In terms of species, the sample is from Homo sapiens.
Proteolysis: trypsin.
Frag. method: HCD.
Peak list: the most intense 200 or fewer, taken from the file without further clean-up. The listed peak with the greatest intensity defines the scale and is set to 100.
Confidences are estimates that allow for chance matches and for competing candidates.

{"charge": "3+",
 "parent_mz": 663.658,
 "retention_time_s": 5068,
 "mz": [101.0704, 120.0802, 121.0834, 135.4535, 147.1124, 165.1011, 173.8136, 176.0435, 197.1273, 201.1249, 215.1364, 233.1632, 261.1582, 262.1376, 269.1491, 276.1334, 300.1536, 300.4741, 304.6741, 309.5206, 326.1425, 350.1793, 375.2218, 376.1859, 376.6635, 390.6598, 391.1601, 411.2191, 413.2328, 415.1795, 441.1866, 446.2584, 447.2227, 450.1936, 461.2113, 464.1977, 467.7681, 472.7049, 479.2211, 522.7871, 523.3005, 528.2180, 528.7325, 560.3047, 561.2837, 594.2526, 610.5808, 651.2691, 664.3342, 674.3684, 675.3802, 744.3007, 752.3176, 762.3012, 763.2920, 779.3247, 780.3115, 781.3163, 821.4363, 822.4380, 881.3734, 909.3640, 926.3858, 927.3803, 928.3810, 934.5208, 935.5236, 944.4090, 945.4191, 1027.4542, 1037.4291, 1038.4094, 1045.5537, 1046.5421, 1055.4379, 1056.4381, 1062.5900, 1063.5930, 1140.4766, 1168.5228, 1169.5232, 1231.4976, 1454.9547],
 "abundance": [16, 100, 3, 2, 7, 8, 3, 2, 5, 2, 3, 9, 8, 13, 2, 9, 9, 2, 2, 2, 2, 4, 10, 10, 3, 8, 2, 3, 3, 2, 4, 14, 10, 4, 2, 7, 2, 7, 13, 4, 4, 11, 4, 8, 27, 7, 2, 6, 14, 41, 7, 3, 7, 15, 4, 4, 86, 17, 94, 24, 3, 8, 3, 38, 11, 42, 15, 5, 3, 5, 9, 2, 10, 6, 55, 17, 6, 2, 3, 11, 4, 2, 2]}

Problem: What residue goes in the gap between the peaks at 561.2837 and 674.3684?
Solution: Gap of 113.0847 observed, consistent with residue mass 113.0841 for leucine or isoleucine (L/I).

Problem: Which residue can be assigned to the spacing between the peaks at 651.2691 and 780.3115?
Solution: Spacing 129.0424 -> glutamate (E), residue mass 129.0426.

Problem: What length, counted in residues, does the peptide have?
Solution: 17 residues in total.

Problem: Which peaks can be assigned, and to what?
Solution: y1 +K 147.1124 | y2 +D 262.1376 | y3 +L 375.2218 | y4 +A 446.2584 | y5 +D 561.2837 | y6 +L 674.3684 | y7 +F 821.4363 | y7^2 411.2191 | y8 +I 934.5208 | y8^2 467.7681 | y9 +Q 1062.5900 | b5 594.2526 | b6 +G 651.2691 | b6^2 326.1425 | b7 +E 780.3115 | b7^2 390.6598 | b8 +F 927.3803 | b8^2 464.1977 | b9 +Q 1055.4379 | b9^2 528.2180 | b10 +I 1168.5228 | y9-NH3 1045.5537 | y9-H2O^2 522.7871 | b7-H2O 762.3012 | b7-NH3 763.2920 | b8-H2O 909.3640 | b9-H2O 1037.4291 | b9-NH3 1038.4094 | a9 1027.4542 | int IF-CO 233.1632 | int IF 261.1582 | int FQ 276.1334 | int LDA 300.1536 | int FLD 376.1859 | int LDAL 413.2328 | int DALD 415.1795 | int FLDA 447.2227 | immonium Q 101.0704 | immonium F 120.0802 | immonium F 13C 121.0834 | b7^2 13C 391.1601 | b7 13C 781.3163 | y7 13C 822.4380 | b8 13C 928.3810 | y8 13C 935.5236 | b9 13C 1056.4381 | y9 13C 1063.5930 | b10 13C 1169.5232

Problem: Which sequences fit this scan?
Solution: [+43.0058]-IGHENGEFQIFLDALDK
Chance of being right: 0.90

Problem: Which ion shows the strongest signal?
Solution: m/z 120.0802 is assigned as immonium F, that is, the immonium ion of phenylalanine.

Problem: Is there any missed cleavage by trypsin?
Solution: There are none.